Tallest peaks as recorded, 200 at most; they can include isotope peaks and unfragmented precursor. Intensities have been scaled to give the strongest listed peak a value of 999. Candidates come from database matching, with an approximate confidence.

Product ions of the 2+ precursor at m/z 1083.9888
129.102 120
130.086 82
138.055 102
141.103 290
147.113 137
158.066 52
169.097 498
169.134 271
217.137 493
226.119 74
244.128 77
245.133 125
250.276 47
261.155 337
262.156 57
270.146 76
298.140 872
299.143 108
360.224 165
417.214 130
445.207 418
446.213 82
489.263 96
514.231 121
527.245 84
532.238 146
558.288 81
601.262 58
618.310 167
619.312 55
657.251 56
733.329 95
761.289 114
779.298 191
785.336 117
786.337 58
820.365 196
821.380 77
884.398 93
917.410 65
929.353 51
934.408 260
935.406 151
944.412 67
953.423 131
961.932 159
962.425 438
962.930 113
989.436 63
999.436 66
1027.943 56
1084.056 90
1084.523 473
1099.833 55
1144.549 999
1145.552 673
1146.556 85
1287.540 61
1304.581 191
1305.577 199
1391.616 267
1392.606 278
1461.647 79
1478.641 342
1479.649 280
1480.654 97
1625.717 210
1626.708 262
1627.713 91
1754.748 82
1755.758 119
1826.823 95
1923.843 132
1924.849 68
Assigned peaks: 147.113 -> y1+, 261.155 -> y2+, 360.224 -> y3+, 489.263 -> y4+, 618.310 -> y5+, 733.329 -> y6+, 820.365 -> y7+, 934.408 -> y8+, 1144.549 -> y10+, 1304.581 -> y11+, 1391.616 -> y12+, 1478.641 -> y13+, 1625.717 -> y14+, 1754.748 -> y15+, 961.932 -> y17++, 245.133 -> b2+, 129.102 -> y1-H2O+, 130.086 -> y1-NH3+, 244.128 -> y2-NH3+, 1287.540 -> y11-NH3+, 953.423 -> y17-NH3++, 217.137 -> a2+, 141.103 -> int. PA-CO, 169.097 -> int. PA, 298.140 -> int. PAE, 445.207 -> int. PAEF, 527.245 -> int. PLNSD, 532.238 -> int. PAEFS, 262.156 -> y2+ 13C, 299.143 -> int. PAE 13C, 446.213 -> int. PAEF 13C, 619.312 -> y5+ 13C, 935.406 -> y8+ 13C, 1145.552 -> y10+ 13C, 1146.556 -> y10+ 13C2, 1305.577 -> y11+ 13C, 1479.649 -> y13+ 13C, 1480.654 -> y13+ 13C2, 1626.708 -> y14+ 13C, 1627.713 -> y14+ 13C2, 1755.758 -> y15+ 13C
Likeliest peptide: IMPAEFSSC(+57.02)PLNSDEEVNK
Probability: 99%
Precursor error: +1.0 ppm; Matched intensity: 71%; Source protein: Ester hydrolase C11orf54 (C11orf54, Q9H0W9); Location: 218-236; Protein's organism: Homo sapiens

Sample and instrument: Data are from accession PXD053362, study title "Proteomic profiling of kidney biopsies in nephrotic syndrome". Species of origin: Homo sapiens. Conditions of this sample: material: laser-microdissected kidney biopsy tissue (FFPE); clinical group: idiopathic nephrotic syndrome. Proteolytic enzyme: trypsin. Instrument: Orbitrap Exploris 480; fragmentation: HCD.